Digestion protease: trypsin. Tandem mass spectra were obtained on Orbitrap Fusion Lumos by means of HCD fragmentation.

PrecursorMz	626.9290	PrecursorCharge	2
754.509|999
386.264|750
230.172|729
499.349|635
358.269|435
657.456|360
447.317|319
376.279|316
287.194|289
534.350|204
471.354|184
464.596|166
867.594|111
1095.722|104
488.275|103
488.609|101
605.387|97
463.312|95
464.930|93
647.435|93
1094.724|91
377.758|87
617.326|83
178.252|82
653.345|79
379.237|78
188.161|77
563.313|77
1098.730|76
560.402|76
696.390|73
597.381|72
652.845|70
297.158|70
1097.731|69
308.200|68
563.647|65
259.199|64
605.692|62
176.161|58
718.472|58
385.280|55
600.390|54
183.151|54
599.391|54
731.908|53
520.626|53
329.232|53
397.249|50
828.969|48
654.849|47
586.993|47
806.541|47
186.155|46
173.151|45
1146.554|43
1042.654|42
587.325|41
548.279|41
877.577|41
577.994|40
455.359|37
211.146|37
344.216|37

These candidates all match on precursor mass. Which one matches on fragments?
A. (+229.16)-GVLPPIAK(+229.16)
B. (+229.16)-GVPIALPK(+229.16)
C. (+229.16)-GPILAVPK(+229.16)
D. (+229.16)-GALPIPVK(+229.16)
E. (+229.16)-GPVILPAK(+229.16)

(+229.16)-GVLPPIAK(+229.16), listed as A. For the b and y ions, the match counts are 13 for A, 7 for B, 3 for C, 3 for D and 7 for E.

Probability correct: 99%
Fragment ions:
183.151,internal LP-CO
211.146,internal LP
230.172,whole tag
259.199,a1
287.194,b1
308.200,internal LPP
329.232,y4++
358.269,a2
376.279,y1
377.758,y5++
379.237,internal PPIA
386.264,b2
447.317,y2
471.354,a3
499.349,b3
560.402,y3
657.456,y4
754.509,y5
806.541,b6
867.594,y6
877.577,b7